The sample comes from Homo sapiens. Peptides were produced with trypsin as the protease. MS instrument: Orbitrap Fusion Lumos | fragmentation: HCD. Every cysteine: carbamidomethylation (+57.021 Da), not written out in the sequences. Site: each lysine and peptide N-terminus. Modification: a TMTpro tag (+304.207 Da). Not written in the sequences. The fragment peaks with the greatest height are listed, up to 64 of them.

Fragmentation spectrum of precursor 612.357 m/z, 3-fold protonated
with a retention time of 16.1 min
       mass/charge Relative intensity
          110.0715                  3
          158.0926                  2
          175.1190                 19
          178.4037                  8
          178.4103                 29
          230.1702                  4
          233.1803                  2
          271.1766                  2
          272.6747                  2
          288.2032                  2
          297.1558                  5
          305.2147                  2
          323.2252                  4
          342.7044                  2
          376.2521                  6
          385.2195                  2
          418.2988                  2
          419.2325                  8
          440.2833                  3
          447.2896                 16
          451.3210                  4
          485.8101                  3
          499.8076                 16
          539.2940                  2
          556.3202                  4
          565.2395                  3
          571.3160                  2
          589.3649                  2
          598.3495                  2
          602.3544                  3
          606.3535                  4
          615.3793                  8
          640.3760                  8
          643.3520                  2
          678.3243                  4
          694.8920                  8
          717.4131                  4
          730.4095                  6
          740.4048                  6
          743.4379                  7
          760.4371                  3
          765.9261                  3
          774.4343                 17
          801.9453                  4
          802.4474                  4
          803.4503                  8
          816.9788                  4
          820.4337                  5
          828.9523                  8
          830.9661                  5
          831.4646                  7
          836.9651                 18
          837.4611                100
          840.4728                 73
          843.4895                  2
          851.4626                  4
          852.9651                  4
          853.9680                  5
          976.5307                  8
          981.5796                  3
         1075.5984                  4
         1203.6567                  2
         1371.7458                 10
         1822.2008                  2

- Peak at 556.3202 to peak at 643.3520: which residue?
  Spacing 87.0318 -> serine (S), residue mass 87.0320.

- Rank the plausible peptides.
  1. AAPAQVRPPSPGNIR: 99%

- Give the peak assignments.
  175.1190 y1, 288.2032 y2, 556.3202 y5, 643.3520 y6, 740.4048 y7, 837.4611 y8, 419.2325 y8++, 694.8920 y13++, 730.4095 y14++, 376.2521 b1, 447.2896 b2, 615.3793 b4, 743.4379 b5, 499.8076 b7++, 640.3760 b10++, 717.4131 b12++, 774.4343 b13++, 158.0926 y1-NH3, 271.1766 y2-NH3, 385.2195 y3-NH3, 539.2940 y5-NH3, 820.4337 y8-NH3, 976.5307 y9-NH3, 1075.5984 y10-NH3, 1203.6567 y11-NH3, 1371.7458 y13-NH3, 981.5796 b7-NH3, 765.9261 b13-NH3++, 606.3535 p-H2O+++, 297.1558 int PAQ, 305.2147 intact tag